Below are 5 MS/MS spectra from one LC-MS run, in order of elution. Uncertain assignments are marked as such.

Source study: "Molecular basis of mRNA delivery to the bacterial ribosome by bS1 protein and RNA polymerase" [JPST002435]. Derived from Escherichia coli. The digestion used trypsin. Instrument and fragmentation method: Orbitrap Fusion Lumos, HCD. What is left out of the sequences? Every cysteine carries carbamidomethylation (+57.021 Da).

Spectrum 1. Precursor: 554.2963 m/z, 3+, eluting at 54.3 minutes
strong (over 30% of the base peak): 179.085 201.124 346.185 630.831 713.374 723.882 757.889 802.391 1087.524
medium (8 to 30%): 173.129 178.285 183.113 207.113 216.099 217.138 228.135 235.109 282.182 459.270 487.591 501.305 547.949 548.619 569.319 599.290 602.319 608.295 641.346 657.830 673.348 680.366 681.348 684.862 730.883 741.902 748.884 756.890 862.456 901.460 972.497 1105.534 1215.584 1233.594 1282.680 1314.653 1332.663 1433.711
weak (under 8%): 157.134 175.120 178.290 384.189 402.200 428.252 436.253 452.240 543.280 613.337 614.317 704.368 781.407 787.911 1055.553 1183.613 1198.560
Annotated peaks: no ion series assigned
Peptide call: unidentified

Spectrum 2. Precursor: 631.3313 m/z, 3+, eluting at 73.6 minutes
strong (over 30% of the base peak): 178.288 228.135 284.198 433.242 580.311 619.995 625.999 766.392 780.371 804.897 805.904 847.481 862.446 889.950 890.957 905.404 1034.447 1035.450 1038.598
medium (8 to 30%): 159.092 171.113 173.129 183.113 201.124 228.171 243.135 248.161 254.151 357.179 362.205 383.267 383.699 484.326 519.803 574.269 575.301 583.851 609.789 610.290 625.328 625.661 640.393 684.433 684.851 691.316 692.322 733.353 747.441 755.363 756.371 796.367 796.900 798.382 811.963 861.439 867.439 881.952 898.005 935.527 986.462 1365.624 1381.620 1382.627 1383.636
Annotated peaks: no ion series assigned
Peptide call: unassigned

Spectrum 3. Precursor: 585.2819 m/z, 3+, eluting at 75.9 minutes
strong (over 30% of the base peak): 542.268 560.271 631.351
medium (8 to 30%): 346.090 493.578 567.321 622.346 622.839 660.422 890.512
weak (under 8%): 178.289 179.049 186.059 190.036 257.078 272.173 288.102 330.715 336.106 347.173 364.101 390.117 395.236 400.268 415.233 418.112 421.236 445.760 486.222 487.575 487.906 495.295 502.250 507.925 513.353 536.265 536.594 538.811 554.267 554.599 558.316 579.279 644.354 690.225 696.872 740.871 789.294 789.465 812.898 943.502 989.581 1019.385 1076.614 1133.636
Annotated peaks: no ion series assigned
Peptide call: unidentified

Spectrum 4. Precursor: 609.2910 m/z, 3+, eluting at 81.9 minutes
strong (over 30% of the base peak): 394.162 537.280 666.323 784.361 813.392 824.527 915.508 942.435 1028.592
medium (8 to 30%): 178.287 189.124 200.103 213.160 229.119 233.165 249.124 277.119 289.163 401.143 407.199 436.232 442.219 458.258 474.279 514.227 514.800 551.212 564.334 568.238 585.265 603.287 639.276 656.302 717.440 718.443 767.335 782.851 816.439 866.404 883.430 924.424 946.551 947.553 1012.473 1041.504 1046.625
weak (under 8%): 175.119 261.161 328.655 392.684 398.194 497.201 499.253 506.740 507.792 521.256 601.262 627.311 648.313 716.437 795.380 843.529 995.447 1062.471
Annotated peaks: {"175.119": "y1", "784.361": "y6", "392.684": "y6^2", "883.430": "y7", "442.219": "y7^2", "603.287": "b10^2", "767.335": "y6-NH3", "866.404": "y7-NH3"}
Peptide call: KSQDAFEHVYGM[Oxidation]LER (confidence 35%)

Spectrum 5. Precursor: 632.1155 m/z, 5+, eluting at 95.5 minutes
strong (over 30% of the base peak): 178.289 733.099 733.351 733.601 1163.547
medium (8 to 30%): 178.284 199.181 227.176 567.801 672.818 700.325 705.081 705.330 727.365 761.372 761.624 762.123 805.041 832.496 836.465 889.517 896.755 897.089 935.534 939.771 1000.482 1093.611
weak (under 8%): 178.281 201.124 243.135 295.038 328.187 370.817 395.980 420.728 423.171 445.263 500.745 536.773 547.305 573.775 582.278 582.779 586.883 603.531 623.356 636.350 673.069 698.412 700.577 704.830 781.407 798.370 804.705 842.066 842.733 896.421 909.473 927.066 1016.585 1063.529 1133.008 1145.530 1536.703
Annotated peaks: no ion series assigned
Peptide call: unassigned